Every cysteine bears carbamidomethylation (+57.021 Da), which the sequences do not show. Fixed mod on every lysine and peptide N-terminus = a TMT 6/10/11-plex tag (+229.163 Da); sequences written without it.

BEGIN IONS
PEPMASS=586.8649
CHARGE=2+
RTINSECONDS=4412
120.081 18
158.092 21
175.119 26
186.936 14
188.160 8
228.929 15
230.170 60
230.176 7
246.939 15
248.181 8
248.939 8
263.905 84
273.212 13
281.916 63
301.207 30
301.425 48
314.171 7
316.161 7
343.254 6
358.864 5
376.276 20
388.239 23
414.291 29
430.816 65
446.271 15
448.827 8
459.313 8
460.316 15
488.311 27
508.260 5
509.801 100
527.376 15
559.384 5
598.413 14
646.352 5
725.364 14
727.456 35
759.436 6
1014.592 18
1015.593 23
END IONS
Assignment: AILAELTGR
Match confidence: 0.99
PTMs: only the fixed ones | Molecular formula: C49[13C]4H94N13[15N]O15 | Calculated monoisotopic mass: 1171.7128 Da | Precursor error: +2.1 ppm | Matched intensity: 31% | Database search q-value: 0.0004 | Protein match: Pyruvate dehydrogenase E1 component subunit alpha, somatic form, mitochondrial (Pdha1, P35486) | Protein positions: 133-141 | Taxon: Mus musculus | Measured neutral mass: 1171.715 Da | Order not shown by the fragments: L6-G8
Fragment assignments: intact tag 230.170, b5 727.456, b1 301.207, b2 414.291, y1 175.119, y1-NH3 158.092, y4 446.271, b3 527.376, b4 598.413, a1 273.212, y3-NH3 316.161, int(LAE) 314.171, y7 759.436, y6 646.352

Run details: In terms of species, the sample is from Mus musculus. Sample details: run type: fraction series; material: hippocampus; time: 12 months of age; extract: RIPA-insoluble fraction (8 M urea, 2% SDS); tmt mix: wild type and N40K transgenic; fraction: 34. Protease used: trypsin. Spectra were recorded on Q Exactive HF using HCD fragmentation.